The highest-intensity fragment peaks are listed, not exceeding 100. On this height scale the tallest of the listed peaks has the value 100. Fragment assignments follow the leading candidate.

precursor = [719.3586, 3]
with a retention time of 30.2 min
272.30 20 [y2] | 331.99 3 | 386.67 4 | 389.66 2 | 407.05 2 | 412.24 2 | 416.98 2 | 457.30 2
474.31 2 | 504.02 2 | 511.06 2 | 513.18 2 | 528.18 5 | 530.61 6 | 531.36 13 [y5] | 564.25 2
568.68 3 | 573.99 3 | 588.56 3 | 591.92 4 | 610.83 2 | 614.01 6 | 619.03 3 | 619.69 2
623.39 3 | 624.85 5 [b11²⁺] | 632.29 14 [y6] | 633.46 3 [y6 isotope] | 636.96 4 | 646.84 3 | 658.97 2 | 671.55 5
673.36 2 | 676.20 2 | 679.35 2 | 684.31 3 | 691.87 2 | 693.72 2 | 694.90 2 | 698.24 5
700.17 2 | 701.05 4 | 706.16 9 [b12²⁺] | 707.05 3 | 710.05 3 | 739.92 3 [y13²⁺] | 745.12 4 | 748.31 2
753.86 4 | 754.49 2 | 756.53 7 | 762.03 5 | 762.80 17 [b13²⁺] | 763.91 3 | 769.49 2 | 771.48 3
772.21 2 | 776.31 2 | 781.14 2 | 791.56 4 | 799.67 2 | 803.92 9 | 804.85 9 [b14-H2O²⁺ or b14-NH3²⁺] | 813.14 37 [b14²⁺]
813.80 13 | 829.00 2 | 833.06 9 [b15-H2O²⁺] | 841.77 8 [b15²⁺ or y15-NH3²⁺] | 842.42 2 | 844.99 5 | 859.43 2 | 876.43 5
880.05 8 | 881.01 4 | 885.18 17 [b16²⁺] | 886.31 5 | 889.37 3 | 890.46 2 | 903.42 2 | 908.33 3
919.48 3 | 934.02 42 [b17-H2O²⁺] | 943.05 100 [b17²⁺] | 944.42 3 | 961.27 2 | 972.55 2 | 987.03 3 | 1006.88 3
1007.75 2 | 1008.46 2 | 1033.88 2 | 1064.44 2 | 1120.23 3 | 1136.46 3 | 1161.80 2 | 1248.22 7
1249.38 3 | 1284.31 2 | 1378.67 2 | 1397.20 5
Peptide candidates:
#1 LKTDYGQEEAIYLTGSDPR, 0.99
Modifications: none; Molecular formula: C94H146N24O34; Theoretical neutral mass: 2155.0433 Da; Precursor mass error: +4.9 ppm; Bond coverage: 7 of 18; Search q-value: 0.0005; Neutral mass: 2155.054 Da; Order not fixed by the main ion series: L1-G6, Q7-I11, G15-S16, P18-R19

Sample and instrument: The sample was obtained from Trichococcus patagoniensis. Protease for the digest: trypsin. Peptides were fragmented with CID and the spectra were recorded on LTQ Orbitrap. The fragment scans are low resolution (about ±0.5 m/z).